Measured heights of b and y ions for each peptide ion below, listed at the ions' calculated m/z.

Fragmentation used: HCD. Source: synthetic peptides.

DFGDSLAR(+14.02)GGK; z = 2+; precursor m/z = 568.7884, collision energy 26
147.113 : 2 y1
204.134 : 2 y2
261.156 : 6 y3
263.103 : 31 b2
320.124 : 13 b3
351.716 : 12 y7 2+
409.230 : 10 y8 2+
431.272 : 6 y4
435.151 : 17 b4
437.741 : 52 y9 2+
502.310 : 22 y5
511.275 : 100 y10 2+
522.183 : 4 b5
615.394 : 14 y6
702.426 : 45 y7
817.453 : 20 y8
874.474 : 78 y9
876.421 : 3 b8

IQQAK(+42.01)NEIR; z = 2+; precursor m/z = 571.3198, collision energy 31
175.119 : 9 y1
242.150 : 34 b2
288.203 : 11 y2
351.201 : 2 y5 2+
370.208 : 8 b3
386.719 : 2 y6 2+
417.246 : 5 y3
441.246 : 2 b4
450.749 : 3 y7 2+
514.778 : 4 y8 2+
531.289 : 18 y4
701.394 : 19 y5
772.431 : 41 y6
900.490 : 100 y7
1028.548 : 5 y8

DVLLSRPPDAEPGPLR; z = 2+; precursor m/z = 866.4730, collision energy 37
175.119 : 31 y1
215.103 : 32 b2
328.187 : 35 b3
385.256 : 3 y3
441.271 : 5 b4
442.277 : 3 y4
476.248 : 3 y9 2+
524.775 : 17 y10 2+
528.303 : 2 b5
539.330 : 100 y5
602.825 : 2 y11 2+
646.341 : 2 y12 2+
668.373 : 3 y6
684.404 : 26 b6
702.883 : 3 y13 2+
739.410 : 57 y7
759.425 : 3 y14 2+
808.960 : 35 y15 2+
854.437 : 5 y8
878.509 : 6 b8
951.489 : 9 y9
993.536 : 41 b9
1048.542 : 49 y10
1064.573 : 5 b10
1193.616 : 26 b11
1347.690 : 4 b13

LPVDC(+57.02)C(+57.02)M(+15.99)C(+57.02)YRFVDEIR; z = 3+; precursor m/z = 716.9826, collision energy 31
175.119 : 8 y1
211.144 : 21 b2
288.203 : 32 y2
310.213 : 4 b3
417.246 : 23 y3
425.239 : 4 b4
467.759 : 1 y7 2+
532.273 : 3 y4
549.291 : 3 y8 2+
629.306 : 4 y9 2+
631.341 : 1 y5
702.824 : 3 y10 2+
778.409 : 1 y6
782.839 : 10 y11 2+
862.854 : 23 y12 2+
866.851 : 4 b13 2+
920.368 : 100 y13 2+
931.372 : 2 b14 2+
969.902 : 55 y14 2+
1018.428 : 21 y15 2+

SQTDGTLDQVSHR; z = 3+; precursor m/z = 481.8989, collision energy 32
175.119 : 27 y1
200.109 : 5 y3 2+
216.098 : 61 b2
249.643 : 3 y4 2+
312.178 : 18 y2
313.672 : 3 y5 2+
317.146 : 5 b3
371.186 : 11 y6 2+
399.210 : 100 y3
427.728 : 15 y7 2+
478.251 : 10 y8 2+
498.278 : 56 y4
506.762 : 37 y9 2+
564.276 : 21 y10 2+
590.242 : 3 b6
614.799 : 39 y11 2+
626.337 : 48 y5
741.364 : 75 y6
854.448 : 34 y7
955.496 : 5 y8
1012.517 : 15 y9
1127.544 : 2 y10

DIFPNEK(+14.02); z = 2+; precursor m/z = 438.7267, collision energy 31
161.128 : 6 y1
229.118 : 23 b2
251.137 : 11 y4 2+
290.171 : 9 y2
324.671 : 9 y5 2+
404.214 : 12 y3
501.267 : 100 y4
648.335 : 94 y5